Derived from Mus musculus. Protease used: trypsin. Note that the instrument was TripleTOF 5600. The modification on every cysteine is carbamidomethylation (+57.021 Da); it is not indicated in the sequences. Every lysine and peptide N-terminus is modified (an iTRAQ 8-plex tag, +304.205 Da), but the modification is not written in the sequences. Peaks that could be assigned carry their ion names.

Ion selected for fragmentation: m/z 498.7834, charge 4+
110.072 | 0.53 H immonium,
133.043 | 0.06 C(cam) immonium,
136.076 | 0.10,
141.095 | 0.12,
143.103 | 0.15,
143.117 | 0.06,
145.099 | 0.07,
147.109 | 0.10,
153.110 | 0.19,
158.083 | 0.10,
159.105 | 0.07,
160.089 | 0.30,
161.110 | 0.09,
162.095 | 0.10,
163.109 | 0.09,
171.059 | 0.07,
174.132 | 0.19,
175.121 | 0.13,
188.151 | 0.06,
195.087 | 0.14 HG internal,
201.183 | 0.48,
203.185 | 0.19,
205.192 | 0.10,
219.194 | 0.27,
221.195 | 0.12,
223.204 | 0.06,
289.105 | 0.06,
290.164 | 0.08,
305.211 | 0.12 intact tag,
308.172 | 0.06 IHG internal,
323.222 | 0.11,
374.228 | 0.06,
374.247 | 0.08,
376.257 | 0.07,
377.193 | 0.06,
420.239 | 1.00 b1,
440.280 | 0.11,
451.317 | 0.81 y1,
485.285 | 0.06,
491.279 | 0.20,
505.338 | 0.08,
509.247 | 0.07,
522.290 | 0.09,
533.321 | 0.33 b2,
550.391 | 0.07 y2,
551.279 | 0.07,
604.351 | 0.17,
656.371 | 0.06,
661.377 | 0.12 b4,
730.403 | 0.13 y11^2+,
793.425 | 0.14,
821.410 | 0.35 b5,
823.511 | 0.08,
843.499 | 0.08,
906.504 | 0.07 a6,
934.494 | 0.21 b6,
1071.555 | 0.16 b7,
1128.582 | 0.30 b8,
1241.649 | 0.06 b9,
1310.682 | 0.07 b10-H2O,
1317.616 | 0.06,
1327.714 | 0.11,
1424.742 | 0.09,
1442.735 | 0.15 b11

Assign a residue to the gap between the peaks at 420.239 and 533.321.
Gap: 113.082 | Match: leucine or isoleucine (L/I) | Residue mass: 113.084

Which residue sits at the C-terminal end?
That is lysine (K).

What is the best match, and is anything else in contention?
1. DLAGCIHGLSNVK, confident, 99%

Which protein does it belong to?
Isocitrate dehydrogenase [NADP], mitochondrial (Idh2, P54071), residues 414 to 426.

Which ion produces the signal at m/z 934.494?
m/z 934.494 represents b6, namely the first 6 residues (DLAGCI), charge 1+.

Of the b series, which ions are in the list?
b1, b2, b4, b5, b6, b7, b8, b9 and b11.

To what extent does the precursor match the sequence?
The m/z should be 498.7844 in theory, so the error is -1.9 ppm.